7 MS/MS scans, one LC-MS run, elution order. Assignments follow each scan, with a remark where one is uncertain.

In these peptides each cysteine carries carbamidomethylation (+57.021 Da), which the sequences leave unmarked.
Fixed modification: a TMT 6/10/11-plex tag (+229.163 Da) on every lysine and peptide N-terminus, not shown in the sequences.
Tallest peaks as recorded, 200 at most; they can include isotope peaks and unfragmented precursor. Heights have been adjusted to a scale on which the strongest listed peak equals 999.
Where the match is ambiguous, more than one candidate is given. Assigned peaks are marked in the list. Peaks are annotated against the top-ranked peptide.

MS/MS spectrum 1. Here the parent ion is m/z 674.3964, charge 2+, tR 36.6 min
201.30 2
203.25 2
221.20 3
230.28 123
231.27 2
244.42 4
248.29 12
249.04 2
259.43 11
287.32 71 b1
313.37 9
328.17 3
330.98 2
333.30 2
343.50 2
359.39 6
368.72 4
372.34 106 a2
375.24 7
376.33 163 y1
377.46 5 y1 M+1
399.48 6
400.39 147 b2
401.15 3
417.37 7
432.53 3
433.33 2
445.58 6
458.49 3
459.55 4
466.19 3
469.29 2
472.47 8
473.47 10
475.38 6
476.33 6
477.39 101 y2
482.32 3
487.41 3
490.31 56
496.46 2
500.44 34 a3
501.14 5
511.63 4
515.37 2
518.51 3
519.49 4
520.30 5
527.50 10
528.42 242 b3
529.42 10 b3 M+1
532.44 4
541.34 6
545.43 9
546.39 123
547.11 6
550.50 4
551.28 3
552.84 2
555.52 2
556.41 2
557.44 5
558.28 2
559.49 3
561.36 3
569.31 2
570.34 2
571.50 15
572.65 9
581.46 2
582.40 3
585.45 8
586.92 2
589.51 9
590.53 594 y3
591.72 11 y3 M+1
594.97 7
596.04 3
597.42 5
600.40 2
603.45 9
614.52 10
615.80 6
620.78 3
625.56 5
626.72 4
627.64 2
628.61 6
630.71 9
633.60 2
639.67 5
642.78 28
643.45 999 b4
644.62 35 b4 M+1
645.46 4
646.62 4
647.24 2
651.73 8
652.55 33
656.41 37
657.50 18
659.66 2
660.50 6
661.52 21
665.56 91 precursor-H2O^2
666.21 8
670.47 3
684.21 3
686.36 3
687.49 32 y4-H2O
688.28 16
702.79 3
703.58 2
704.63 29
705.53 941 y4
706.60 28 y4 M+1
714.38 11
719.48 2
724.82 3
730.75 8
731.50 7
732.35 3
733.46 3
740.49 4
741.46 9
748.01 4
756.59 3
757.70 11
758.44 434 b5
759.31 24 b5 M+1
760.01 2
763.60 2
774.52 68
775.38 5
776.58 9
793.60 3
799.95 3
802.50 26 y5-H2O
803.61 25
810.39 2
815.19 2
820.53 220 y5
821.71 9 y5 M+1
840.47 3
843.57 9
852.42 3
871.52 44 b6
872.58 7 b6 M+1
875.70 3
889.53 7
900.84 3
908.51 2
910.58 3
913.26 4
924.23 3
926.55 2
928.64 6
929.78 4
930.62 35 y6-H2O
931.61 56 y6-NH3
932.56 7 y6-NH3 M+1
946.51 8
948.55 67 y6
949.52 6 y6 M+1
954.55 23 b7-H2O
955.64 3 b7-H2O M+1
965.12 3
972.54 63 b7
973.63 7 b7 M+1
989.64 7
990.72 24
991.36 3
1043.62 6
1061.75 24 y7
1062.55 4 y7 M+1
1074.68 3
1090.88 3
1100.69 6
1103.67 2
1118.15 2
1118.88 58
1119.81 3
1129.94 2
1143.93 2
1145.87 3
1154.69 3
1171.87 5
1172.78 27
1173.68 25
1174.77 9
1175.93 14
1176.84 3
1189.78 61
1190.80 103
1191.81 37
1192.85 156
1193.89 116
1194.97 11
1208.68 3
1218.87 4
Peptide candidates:
1) GIQN[Deamidated]DLTK, 99%
Species: Mus musculus

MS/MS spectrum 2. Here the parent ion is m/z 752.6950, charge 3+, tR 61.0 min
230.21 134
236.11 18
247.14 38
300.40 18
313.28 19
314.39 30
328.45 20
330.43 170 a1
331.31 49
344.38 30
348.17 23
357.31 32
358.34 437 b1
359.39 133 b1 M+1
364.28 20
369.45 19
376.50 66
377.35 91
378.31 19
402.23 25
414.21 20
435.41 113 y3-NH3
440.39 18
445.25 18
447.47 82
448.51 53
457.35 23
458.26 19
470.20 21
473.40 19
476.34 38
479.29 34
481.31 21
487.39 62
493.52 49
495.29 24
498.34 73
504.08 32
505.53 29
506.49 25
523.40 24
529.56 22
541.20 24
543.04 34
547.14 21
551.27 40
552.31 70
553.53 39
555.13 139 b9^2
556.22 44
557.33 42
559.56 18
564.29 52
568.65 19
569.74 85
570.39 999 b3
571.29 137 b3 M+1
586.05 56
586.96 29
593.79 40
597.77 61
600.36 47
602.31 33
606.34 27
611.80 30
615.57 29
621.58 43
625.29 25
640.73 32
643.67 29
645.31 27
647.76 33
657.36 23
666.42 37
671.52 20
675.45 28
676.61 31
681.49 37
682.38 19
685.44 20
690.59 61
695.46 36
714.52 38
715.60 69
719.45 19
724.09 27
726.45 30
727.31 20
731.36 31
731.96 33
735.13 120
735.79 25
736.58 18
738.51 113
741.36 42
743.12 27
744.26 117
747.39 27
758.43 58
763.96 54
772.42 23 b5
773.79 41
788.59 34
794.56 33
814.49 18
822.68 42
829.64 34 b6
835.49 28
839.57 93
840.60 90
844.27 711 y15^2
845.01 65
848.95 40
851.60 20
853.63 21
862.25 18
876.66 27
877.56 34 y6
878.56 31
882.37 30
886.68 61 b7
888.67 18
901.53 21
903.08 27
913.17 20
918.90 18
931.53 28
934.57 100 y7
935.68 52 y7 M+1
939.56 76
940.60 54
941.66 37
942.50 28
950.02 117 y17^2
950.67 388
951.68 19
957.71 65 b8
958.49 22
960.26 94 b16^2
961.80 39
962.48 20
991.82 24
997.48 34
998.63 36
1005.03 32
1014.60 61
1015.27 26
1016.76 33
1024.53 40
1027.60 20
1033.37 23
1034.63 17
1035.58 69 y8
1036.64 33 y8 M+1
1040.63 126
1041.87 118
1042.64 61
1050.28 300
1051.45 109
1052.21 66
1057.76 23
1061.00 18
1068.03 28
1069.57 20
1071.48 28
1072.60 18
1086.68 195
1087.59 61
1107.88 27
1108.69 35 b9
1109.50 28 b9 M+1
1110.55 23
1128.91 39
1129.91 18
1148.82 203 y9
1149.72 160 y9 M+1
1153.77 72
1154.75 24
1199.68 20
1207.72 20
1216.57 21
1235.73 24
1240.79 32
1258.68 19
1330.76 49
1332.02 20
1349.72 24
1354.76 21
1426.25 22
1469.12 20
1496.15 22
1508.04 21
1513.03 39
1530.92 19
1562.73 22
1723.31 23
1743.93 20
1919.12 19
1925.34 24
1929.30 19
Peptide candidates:
1) QPDTTGGAEITGYYVNYR and a sodium ion in place of a proton (+21.982 Da), position not fixed by the fragments, 90%
Species: Mus musculus

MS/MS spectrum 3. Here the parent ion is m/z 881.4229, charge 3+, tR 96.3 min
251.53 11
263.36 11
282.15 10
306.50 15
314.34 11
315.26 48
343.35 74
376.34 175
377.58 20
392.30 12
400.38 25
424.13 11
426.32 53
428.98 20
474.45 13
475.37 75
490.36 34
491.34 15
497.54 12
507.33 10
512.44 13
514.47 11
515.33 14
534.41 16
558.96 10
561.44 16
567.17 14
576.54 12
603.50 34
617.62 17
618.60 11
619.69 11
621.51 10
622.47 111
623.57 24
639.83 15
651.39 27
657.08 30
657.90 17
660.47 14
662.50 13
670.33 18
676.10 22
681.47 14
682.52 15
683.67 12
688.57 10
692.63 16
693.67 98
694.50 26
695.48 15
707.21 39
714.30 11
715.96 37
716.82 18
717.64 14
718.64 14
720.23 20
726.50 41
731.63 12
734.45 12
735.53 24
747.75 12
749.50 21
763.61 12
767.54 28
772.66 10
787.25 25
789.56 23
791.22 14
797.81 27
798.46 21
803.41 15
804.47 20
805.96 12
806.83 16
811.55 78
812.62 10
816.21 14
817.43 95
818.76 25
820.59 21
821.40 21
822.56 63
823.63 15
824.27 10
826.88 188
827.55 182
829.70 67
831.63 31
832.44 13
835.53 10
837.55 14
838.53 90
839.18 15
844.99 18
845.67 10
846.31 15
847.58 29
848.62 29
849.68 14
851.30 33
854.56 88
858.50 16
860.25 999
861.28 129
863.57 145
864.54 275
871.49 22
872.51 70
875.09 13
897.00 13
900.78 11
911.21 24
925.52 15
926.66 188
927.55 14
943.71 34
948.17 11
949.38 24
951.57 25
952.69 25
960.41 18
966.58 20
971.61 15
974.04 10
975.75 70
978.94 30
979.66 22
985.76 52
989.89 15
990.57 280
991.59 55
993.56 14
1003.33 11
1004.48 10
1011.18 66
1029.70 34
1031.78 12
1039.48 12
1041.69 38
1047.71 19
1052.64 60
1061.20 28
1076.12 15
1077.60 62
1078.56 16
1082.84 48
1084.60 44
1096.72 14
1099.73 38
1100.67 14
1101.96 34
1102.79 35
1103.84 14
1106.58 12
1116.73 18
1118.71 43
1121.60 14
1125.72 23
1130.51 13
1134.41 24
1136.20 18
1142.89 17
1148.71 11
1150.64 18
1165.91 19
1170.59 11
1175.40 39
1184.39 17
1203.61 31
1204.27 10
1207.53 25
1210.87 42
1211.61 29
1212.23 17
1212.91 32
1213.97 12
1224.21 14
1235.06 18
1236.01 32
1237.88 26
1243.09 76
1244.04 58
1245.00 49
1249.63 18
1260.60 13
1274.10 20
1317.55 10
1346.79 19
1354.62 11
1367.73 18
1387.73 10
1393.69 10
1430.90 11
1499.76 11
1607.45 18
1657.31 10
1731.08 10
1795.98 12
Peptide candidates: not identified

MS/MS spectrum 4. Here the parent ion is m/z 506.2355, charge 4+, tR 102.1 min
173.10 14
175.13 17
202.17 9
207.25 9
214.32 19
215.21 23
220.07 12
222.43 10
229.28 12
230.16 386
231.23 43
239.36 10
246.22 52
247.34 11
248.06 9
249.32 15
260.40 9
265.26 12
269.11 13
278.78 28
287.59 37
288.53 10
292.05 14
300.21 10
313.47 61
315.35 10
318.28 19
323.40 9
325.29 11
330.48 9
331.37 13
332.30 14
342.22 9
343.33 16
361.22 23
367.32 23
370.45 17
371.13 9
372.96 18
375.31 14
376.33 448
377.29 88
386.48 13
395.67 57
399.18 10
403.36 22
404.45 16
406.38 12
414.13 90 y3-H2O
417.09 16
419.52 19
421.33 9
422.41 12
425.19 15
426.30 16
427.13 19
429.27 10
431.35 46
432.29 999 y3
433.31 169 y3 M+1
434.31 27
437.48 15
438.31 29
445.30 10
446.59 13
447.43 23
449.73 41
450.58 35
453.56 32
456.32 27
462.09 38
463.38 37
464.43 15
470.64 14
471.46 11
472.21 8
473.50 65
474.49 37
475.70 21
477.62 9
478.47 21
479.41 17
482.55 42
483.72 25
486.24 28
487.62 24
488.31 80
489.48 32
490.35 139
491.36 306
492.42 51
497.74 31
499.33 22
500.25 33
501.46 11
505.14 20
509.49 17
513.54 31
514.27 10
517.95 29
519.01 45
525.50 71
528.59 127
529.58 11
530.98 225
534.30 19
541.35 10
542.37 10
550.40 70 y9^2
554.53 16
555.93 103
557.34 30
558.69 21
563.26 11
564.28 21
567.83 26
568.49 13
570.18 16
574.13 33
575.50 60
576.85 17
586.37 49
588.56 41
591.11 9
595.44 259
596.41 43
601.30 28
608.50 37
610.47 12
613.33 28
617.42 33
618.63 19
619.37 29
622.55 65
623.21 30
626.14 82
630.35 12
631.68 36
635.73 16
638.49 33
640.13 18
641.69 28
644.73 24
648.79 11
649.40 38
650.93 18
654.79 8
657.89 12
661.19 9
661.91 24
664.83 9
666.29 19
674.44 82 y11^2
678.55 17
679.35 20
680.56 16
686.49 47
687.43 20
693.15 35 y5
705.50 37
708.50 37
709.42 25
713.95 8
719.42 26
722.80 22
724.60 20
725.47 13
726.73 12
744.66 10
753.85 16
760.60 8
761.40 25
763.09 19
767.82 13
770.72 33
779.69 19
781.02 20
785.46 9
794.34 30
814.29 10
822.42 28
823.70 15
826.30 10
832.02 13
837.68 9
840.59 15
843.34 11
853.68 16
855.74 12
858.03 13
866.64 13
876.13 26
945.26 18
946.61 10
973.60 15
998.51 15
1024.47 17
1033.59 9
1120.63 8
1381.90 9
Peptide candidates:
1) ASSVTTFTGEPNM[Oxidation]CPR, carrying a sodium ion in place of a proton (+21.982 Da) at an undetermined site, 90%
Species: Mus musculus

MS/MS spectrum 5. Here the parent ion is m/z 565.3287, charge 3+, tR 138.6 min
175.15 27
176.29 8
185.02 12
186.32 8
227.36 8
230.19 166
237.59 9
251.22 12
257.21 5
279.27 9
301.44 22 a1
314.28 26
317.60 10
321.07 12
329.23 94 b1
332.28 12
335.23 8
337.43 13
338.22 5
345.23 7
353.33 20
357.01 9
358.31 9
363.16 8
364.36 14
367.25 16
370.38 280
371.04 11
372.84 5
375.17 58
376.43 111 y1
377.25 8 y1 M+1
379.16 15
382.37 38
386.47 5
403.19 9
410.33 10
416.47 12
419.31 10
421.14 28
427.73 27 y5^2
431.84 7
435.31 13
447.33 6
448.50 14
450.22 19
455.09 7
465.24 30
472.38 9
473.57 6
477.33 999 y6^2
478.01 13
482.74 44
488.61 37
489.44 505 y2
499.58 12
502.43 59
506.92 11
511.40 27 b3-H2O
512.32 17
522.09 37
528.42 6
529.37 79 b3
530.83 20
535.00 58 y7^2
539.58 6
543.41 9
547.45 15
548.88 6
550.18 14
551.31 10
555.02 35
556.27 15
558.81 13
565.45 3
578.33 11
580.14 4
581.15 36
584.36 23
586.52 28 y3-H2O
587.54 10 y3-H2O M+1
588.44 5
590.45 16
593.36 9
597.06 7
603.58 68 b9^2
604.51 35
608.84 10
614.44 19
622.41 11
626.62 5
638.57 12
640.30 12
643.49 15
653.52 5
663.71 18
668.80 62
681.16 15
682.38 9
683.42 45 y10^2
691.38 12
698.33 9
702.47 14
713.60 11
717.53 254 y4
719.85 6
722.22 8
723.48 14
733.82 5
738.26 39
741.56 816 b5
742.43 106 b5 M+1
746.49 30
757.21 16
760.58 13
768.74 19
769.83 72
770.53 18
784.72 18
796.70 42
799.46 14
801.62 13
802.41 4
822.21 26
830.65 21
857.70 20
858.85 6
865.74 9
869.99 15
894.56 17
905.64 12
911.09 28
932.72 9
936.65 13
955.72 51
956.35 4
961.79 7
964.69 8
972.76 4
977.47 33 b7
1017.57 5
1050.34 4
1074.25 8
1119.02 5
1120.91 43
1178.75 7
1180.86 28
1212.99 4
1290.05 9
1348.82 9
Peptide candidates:
1) VSLPDVDLDLK with a sodium ion in place of a proton (+21.982 Da); the site is not settled, 90%
Species: Mus musculus

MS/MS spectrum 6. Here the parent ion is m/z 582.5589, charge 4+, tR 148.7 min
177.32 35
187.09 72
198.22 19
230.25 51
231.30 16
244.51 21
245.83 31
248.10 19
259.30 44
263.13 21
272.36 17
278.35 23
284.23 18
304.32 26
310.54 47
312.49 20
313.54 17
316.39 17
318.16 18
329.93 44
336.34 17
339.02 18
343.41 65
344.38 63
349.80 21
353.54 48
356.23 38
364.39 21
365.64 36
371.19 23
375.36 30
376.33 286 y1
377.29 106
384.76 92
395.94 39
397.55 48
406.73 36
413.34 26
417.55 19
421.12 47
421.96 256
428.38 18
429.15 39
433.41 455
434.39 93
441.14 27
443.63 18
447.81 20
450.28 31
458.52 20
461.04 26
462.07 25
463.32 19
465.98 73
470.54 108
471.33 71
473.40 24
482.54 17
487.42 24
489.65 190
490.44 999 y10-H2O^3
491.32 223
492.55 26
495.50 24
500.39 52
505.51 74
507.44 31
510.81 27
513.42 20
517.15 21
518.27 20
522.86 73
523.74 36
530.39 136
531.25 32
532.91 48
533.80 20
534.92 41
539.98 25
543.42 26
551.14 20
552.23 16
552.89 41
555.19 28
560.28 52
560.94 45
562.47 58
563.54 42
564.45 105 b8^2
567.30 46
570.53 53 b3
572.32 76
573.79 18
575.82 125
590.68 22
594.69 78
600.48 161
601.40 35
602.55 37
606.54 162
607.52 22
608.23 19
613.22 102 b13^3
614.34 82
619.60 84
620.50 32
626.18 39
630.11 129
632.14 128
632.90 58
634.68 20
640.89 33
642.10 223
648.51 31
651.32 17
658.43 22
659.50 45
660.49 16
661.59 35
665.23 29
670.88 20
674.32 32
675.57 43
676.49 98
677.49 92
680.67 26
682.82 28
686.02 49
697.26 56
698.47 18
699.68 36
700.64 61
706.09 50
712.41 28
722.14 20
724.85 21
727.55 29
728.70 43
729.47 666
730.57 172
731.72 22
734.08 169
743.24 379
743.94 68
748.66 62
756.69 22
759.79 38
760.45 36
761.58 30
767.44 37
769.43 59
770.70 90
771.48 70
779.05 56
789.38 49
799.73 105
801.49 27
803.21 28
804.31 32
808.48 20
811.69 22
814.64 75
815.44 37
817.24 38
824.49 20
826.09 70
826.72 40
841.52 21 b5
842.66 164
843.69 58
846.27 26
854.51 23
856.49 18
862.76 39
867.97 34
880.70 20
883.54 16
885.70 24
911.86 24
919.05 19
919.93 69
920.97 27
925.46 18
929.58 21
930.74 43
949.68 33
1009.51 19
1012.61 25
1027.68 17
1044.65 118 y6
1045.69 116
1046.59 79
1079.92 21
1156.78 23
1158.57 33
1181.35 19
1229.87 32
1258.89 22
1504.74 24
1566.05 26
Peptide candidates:
1) QVLDRSQARTLDWDK and a calcium ion in place of two protons (+37.947 Da), position not fixed by the fragments, 90%
Species: Mus musculus

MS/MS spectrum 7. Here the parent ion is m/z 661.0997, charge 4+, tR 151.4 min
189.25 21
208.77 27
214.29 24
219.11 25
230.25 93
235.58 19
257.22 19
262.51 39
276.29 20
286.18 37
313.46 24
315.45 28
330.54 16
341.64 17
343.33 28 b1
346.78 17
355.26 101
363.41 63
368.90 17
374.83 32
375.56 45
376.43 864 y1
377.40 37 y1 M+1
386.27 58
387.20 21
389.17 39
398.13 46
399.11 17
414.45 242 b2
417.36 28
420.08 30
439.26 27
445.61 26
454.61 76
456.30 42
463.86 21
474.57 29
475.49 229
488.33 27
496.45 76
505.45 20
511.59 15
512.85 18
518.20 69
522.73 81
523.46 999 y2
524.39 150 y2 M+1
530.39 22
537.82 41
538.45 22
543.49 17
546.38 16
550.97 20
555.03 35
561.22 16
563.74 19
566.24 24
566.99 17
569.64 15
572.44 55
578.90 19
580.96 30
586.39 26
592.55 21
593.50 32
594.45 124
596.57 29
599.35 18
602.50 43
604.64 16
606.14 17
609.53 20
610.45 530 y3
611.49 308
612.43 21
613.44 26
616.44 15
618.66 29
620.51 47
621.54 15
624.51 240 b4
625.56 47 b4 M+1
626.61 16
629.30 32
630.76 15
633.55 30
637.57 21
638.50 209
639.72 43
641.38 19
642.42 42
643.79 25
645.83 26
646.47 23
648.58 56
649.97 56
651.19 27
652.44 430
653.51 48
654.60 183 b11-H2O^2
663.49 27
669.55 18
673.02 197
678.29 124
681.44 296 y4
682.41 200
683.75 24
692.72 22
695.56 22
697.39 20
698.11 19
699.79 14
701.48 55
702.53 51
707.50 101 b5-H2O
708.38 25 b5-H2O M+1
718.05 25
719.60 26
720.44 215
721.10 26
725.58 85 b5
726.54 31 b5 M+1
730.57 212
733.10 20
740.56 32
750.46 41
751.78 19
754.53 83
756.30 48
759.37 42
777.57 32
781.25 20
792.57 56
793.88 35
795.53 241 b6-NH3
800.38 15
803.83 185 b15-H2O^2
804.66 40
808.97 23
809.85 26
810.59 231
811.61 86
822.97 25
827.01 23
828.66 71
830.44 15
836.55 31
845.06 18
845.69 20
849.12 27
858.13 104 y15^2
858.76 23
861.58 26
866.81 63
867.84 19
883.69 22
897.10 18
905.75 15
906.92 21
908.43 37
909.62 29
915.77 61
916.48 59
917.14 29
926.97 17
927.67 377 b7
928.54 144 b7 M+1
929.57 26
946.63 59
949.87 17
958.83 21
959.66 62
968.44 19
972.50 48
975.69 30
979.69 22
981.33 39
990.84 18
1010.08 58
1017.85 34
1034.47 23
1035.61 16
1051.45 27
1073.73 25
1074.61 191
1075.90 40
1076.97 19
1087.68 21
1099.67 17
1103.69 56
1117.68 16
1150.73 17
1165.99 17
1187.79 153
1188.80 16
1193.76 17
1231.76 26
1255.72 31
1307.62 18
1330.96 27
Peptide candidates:
1) LAPITSDPTEAAAVGAVEASFK with a calcium ion in place of two protons (+37.947 Da) (unlocalised), 90%
Species: Mus musculus

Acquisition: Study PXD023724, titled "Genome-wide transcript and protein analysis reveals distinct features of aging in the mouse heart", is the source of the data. This one is from Mus musculus. Cross-sectional aging study of hearts from genetically diverse Diversity Outbred mice at 6, 12 and 18 months of age, combining transcriptome and TMT proteome data to find age-related changes and genetic loci modulating them. Ten mice of mixed age and sex were labelled per TMT 10-plex batch, and each batch was fractionated. Sample conditions: strain: Diversity Outbred; material: heart; mixed in run: 10 mice of ages 6, 12 and 18 months, both sexes. Proteins were proteolysed with trypsin. Mass spectrometer Orbitrap Fusion, fragmentation CID. The fragment scans are low resolution (about ±0.5 m/z).